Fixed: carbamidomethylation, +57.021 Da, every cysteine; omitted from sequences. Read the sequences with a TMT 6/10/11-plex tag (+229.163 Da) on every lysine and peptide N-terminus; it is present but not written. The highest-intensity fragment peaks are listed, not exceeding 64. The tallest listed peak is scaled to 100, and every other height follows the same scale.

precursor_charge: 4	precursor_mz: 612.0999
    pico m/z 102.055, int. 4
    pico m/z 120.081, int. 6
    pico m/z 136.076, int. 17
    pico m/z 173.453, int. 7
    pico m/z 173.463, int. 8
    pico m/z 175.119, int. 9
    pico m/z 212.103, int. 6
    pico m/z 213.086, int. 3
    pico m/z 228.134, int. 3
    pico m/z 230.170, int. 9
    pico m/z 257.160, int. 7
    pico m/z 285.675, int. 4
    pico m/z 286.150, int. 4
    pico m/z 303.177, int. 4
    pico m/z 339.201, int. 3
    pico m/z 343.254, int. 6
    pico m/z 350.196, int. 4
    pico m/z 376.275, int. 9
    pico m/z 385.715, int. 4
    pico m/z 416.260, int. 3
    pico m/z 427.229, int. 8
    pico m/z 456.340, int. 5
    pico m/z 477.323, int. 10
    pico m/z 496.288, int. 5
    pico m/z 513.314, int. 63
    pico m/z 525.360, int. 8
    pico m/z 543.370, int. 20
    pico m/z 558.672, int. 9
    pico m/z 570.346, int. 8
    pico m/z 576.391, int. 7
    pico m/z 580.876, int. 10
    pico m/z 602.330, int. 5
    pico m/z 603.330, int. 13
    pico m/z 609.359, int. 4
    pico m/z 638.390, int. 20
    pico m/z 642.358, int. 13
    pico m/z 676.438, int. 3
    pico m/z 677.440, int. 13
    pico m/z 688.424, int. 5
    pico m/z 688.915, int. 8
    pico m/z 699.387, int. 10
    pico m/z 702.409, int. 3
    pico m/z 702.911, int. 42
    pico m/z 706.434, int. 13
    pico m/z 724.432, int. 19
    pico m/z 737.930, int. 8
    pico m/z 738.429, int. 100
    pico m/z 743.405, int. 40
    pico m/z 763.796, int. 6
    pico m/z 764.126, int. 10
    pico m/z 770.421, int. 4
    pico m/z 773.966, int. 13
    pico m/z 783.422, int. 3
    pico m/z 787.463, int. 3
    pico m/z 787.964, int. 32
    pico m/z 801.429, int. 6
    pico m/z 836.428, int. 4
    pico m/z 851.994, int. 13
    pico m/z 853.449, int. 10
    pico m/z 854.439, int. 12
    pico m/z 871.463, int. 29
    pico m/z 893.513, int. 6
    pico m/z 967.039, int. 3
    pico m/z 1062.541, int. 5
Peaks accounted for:
  175.119 y1
  303.177 y2
  416.260 y3
  513.314 y4
  257.160 y4++
  642.358 y5
  743.405 y6
  871.463 y7
  343.254 b1
  456.340 b2
  543.370 b3
  706.434 b4
  580.876 b6++
  638.390 b7++
  702.911 b8++
  738.429 b9++
  787.964 b10++
  851.994 b11++
  967.039 b13++
  286.150 y2-NH3
  496.288 y4-NH3
  853.449 y7-H2O
  854.439 y7-NH3
  427.229 y7-H2O++
  525.360 b3-H2O
  688.424 b4-H2O
  893.513 b12-H2O++
  228.134 int VQ
  339.201 int PIQ
  570.346 int PKD
  699.387 int PKDE
  770.421 int PKDEA
  102.055 immonium E
  136.076 immonium Y
  230.170 whole tag
Proposed peptide: ILSYPKDEAVQTEPIQR 0.99
PTMs: only the fixed ones | Elemental formula: C104[13C]8H183N25[15N]2O33 | Backbone bonds with an ion: 15 of 16 | Order taken from the database: P5-K6

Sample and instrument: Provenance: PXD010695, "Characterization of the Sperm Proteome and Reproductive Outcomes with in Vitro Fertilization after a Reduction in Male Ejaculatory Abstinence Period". Source species: Homo sapiens. Experimental condition: material: sperm from semen; clinical group: normal. Protein cleavage by trypsin. The fragmentation method was HCD, and the measurements were made on Orbitrap Fusion.